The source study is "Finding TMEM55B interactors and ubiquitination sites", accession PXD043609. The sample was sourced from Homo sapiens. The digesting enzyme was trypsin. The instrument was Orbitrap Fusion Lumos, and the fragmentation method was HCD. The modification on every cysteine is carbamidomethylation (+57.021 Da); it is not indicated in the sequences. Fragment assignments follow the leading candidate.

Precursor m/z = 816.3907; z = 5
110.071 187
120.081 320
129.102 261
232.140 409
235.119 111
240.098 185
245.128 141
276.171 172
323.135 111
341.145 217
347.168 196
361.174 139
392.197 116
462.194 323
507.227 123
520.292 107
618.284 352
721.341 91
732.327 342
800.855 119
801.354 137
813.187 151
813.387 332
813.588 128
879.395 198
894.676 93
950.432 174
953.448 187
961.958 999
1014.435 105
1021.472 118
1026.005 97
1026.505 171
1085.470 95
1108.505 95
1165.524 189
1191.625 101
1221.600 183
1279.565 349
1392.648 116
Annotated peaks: [(110.071, "H immonium"), (120.081, "F immonium"), (232.140, "y(2)"), (235.119, "int. PH"), (240.098, "b(2)-NH3"), (245.128, "int. FP"), (276.171, "int. FK"), (341.145, "b(3)-NH3"), (347.168, "y(3)"), (361.174, "b(6)-H2O^2"), (392.197, "int. PFF"), (462.194, "y(4)"), (507.227, "b(8)-H2O^2"), (520.292, "int. PFFK"), (618.284, "y(6)"), (721.341, "b(6)-H2O"), (732.327, "y(7)"), (879.395, "y(8)"), (950.432, "y(9)"), (953.448, "y(19)-NH3^2"), (961.958, "y(19)^2"), (1014.435, "b(8)-NH3"), (1021.472, "y(10)"), (1026.005, "y(20)^2"), (1026.505, "y(20)^2 iso1"), (1085.470, "b(9)-NH3"), (1108.505, "y(11)"), (1165.524, "y(12)"), (1221.600, "y(23)^2"), (1279.565, "y(13)"), (1392.648, "y(14)")]
Rank 1: QQTFPHYEASSATTSPFFKPPAQHLNGSAAFNGVDDGR (90%)
Calculated monoisotopic mass: 4076.9042 Da
Share of listed intensity explained: 82%
Bonds covered: 15 of 37
Source protein: Protein numb homolog (NUMB, P49757)
Protein's organism: Homo sapiens
Measured neutral mass: 4076.917 Da
Order taken from the database: Q1-S15, P16-F18, P20-H24, G33-V34, G37-R38